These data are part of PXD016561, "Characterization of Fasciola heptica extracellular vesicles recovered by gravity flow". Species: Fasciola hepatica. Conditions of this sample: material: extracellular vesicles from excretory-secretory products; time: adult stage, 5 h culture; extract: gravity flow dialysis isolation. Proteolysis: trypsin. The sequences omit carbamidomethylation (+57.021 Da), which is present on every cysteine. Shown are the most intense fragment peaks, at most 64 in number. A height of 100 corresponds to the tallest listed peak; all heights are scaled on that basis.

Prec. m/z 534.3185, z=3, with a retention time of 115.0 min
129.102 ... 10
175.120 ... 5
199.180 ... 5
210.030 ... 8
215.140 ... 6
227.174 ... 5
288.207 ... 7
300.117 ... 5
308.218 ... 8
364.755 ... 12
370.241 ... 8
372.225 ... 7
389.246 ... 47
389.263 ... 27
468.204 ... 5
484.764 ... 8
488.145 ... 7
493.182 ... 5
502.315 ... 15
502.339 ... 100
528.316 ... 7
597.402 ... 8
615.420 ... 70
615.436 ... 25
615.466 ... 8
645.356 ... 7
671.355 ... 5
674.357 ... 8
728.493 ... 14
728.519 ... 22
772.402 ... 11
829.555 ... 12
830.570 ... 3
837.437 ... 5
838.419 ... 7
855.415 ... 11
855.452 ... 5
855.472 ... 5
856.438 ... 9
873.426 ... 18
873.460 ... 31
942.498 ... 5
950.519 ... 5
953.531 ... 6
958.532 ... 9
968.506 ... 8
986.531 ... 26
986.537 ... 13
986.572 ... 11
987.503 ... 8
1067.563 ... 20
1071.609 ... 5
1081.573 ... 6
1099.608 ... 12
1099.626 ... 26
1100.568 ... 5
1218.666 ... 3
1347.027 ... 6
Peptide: LKQWDTTLLLTLR
Probability correct: 99%
Error: -0.7 ppm | Matched intensity: 54% | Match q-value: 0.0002
Explained peaks:
129.102 ... 10 "?"
175.120 ... 5 "y1"
199.180 ... 5 "?"
210.030 ... 8 "?"
215.140 ... 6 "TL internal"
227.174 ... 5 "?"
288.207 ... 7 "y2"
300.117 ... 5 "?"
308.218 ... 8 "y5(2+)"
364.755 ... 12 "y6(2+)"
370.241 ... 8 "b3"
372.225 ... 7 "y3-NH3"
389.246 ... 47 "y3"
389.263 ... 27 "?"
468.204 ... 5 "?"
484.764 ... 8 "b8-H2O(2+)"
488.145 ... 7 "?"
493.182 ... 5 "?"
502.315 ... 15 "?"
502.339 ... 100 "y4"
528.316 ... 7 "parent-H2O(3+)"
597.402 ... 8 "y5-H2O"
615.420 ... 70 "y5"
615.436 ... 25 "?"
615.466 ... 8 "?"
645.356 ... 7 "?"
671.355 ... 5 "b5"
674.357 ... 8 "?"
728.493 ... 14 "y6"
728.519 ... 22 "?"
772.402 ... 11 "b6"
829.555 ... 12 "y7"
830.570 ... 3 "?"
837.437 ... 5 "?"
838.419 ... 7 "?"
855.415 ... 11 "?"
855.452 ... 5 "b7-H2O"
855.472 ... 5 "?"
856.438 ... 9 "?"
873.426 ... 18 "?"
873.460 ... 31 "b7"
942.498 ... 5 "?"
950.519 ... 5 "?"
953.531 ... 6 "?"
958.532 ... 9 "?"
968.506 ... 8 "b8-H2O"
986.531 ... 26 "b8"
986.537 ... 13 "?"
986.572 ... 11 "?"
987.503 ... 8 "?"
1067.563 ... 20 "?"
1071.609 ... 5 "?"
1081.573 ... 6 "?"
1099.608 ... 12 "b9"
1099.626 ... 26 "?"
1100.568 ... 5 "?"
1218.666 ... 3 "?"
1347.027 ... 6 "?"